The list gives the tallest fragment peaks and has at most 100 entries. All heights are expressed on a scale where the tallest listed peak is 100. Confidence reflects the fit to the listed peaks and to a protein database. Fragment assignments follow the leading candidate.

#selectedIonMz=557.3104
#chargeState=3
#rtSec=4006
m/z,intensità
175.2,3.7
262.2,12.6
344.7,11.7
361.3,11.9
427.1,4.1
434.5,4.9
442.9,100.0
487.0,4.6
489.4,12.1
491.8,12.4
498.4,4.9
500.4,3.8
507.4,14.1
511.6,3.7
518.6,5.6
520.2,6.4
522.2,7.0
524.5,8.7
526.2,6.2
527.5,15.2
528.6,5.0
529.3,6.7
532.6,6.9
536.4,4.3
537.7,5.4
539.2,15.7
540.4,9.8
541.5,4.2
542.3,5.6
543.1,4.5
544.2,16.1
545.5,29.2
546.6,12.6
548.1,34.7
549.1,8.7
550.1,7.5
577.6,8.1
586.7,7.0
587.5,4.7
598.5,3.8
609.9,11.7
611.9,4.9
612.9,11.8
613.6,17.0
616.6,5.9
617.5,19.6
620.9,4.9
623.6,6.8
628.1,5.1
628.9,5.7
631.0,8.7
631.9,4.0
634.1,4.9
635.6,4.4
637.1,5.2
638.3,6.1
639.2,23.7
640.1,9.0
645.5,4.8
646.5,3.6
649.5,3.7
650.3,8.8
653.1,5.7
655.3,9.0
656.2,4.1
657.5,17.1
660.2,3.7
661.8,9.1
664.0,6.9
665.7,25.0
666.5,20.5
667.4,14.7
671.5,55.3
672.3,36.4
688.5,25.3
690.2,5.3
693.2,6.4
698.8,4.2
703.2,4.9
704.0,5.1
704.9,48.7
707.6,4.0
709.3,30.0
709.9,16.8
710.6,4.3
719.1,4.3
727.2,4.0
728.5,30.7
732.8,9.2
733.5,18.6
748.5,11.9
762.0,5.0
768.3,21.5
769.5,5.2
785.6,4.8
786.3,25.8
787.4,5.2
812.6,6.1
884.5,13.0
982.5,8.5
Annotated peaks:
- y1, 175.2
- y2, 262.2
- y3, 361.3
- y4, 489.4
- y5, 617.5
- y6, 688.5
- y6 2+, 344.7
- y8, 884.5
- y8 2+, 442.9
- y9 2+, 507.4
- y12 2+, 664.0
- y13 2+, 728.5
- b5, 544.2
- b6, 657.5
- b7, 786.3
- b9, 982.5
- b9 2+, 491.8
- b10 2+, 527.5
- b13 2+, 704.9
- b14 2+, 748.5
Interpretation: TIESILEPVAQQVSR
Match confidence: very high
Other contenders: n/a
Modified residues: none
Formula: C72H124N20O25
Theoretical neutral mass: 1668.9046 Da
Precursor mass error: +2.8 ppm
Matched intensity: 36%
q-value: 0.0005
Species: Magallana gigas
Neutral mass: 1668.909 Da
Residues the ladder does not order: T1-I2, S4-I5, P8-V9

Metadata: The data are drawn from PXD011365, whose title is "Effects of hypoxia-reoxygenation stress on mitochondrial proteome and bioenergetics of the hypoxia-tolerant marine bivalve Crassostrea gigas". Biological source: Magallana gigas. The sample: material: gill mitochondria. The peptides result from digestion with trypsin. Tandem mass spectra were obtained by CID. Expect fragment mass errors of up to 0.5 m/z.